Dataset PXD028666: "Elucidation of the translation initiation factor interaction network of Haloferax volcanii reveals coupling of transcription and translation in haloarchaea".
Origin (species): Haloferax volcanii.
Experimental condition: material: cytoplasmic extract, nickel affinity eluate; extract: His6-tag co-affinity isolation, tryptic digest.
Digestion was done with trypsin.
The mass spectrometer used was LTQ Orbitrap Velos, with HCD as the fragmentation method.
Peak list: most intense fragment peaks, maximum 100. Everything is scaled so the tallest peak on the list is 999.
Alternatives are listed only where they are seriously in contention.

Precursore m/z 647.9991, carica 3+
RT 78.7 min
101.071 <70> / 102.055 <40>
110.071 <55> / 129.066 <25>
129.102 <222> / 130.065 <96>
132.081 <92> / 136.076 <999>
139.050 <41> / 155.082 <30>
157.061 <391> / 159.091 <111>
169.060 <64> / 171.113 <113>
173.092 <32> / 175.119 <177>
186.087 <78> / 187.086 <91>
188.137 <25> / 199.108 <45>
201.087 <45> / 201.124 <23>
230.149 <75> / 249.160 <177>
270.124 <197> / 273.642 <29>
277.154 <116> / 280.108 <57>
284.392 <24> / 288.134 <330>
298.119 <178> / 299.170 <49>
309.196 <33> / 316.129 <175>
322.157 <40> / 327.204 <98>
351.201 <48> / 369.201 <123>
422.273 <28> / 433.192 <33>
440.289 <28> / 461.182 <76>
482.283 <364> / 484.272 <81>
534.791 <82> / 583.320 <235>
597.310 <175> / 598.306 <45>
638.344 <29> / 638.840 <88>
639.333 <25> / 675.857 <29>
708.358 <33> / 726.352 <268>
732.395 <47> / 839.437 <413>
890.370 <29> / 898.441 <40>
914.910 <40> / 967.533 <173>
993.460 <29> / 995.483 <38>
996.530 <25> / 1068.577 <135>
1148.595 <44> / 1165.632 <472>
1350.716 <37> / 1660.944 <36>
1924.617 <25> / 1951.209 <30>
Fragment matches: 175.119 is y1, 369.201 is y3, 482.283 is y4, 597.310 is y5, 726.352 is y6, 839.437 is y7, 967.533 is y8, 484.272 is y8^2+, 1068.577 is y9, 534.791 is y9^2+, 1165.632 is y10, 583.320 is y10^2+, 1350.716 is y12, 675.857 is y12^2+, 732.395 is y13^2+, 316.129 is b2, 1148.595 is y10-17, 638.344 is y11-18^2+, 638.840 is y11-17^2+, 298.119 is b2-18, 461.182 is b3-18, 102.055 is a1, 288.134 is a2, 171.113 is internal-LG, 186.087 is internal-GQ, 199.108 is internal-PT, 230.149 is internal-TK, 249.160 is internal-YL-28, 277.154 is internal-YL, 299.170 is internal-LGQ, 327.204 is internal-PTK, 440.289 is internal-PTKL, 101.071 is imm Q, 110.071 is imm H, 136.076 is imm Y, 159.091 is imm W
Potential peptides:
1) EWYLGQPTKLEDLGHR	0.99
Modified residues: none
Chemical formula: C88H132N24O26
Matched intensity: 74%
Backbone bonds with an ion: 12 of 15
Neutral mass: 1940.975 Da
Order not fixed by the main ion series: E1-W2, G5-Q6, G14-H15